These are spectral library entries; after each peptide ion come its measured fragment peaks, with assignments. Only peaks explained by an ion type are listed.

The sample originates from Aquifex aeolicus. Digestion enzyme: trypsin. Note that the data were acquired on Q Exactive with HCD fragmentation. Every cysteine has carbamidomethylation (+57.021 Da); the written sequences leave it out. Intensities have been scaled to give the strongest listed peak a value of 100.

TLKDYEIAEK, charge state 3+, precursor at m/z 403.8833
```
ion at 187.1441, 100 a2
ion at 215.1387, 32 b2
ion at 258.1450, 47 y2-H2O
ion at 276.1548, 24 y2
ion at 311.1700, 21 b5^2
ion at 329.1803, 16 y3-H2O
ion at 347.1920, 84 y3
ion at 460.2754, 47 y4
ion at 489.7431, 31 y8-NH3^2
ion at 498.2610, 24 y8^2
ion at 536.2361, 16 internal KDYE
ion at 621.3288, 19 b5
ion at 750.3688, 21 b6
ion at 867.4103, 28 y7
```
Assignment confidence: 0.99